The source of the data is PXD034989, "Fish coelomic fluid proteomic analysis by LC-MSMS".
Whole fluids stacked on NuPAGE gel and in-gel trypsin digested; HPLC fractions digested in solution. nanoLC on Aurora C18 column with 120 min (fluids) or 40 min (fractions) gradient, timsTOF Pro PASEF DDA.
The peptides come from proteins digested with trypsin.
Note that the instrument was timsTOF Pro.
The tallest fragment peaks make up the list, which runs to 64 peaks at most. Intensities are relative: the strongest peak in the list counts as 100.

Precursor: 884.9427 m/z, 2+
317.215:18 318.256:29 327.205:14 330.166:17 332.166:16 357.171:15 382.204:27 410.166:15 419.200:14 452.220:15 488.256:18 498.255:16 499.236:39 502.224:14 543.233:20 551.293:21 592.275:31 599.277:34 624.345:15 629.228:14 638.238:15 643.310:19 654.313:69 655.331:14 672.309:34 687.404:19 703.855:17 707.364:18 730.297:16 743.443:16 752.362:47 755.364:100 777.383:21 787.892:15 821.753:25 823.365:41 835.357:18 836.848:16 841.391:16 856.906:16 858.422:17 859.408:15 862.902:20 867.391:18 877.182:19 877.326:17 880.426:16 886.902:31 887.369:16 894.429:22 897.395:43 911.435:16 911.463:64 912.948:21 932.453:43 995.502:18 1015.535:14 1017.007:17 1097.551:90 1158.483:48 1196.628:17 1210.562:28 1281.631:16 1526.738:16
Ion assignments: 452.220 -> y3 +YNR, 654.313 -> y5 +TT, 755.364 -> y6 +T, 911.463 -> y8 +GV, 1097.551 -> y10 +VS, 1196.628 -> y11 +V, 672.309 -> b6, 858.422 -> b8 +VS, 894.429 -> y8-NH3, 841.391 -> b8-NH3, 330.166 -> a3
Candidates:
* EDIQSVVSGVTTTYNR: 90%
Theoretical neutral mass: 1767.8639 Da | Precursor mass error: +3.9 ppm | Cleavages seen: 6 of 15 | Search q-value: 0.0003 | Observed mass: 1767.871 Da | Residues the ladder does not order: E1-S5, V7-S8, G9-V10, Y14-R16